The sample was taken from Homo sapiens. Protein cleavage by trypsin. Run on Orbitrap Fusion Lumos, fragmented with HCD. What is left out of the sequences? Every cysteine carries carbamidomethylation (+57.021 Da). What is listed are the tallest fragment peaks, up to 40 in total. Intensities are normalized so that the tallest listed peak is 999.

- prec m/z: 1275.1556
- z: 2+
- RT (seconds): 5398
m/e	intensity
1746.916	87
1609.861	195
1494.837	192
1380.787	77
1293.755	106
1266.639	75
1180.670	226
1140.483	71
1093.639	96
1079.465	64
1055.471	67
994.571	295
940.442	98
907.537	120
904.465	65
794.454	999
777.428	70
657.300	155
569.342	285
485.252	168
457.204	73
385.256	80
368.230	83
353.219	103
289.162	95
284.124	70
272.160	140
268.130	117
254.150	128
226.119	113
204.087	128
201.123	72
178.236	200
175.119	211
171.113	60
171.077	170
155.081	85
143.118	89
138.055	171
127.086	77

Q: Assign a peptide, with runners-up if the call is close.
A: AVTVETSDHDNSLSVSIPQPSPLR, 0.99

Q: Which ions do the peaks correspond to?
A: y1 at 175.12, y3 at 385.26, y5 at 569.34, y7 at 794.45, y8 at 907.54, y9 at 994.57, y10 at 1093.64, y11 at 1180.67, y12 at 1293.76, y13 at 1380.79, y14 at 1494.84, y15 at 1609.86, y16 at 1746.92, b2 at 171.11, b3 at 272.16, b9 at 940.44, b10 at 1055.47, y3-NH3 at 368.23, y7-NH3 at 777.43, b3-H2O at 254.15, b4-H2O at 353.22, a2 at 143.12, p-NH3++ at 1266.64, int(VT) at 201.12, int(PQ) at 226.12

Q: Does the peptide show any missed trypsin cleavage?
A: Count: 0.

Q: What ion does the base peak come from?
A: It is y7 at m/z 794.454: the last 7 residues (PQPSPLR), charge 1+.

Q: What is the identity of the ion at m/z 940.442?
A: Peak m/z 940.442 -> b9: the first 9 residues (AVTVETSDH), charge 1+.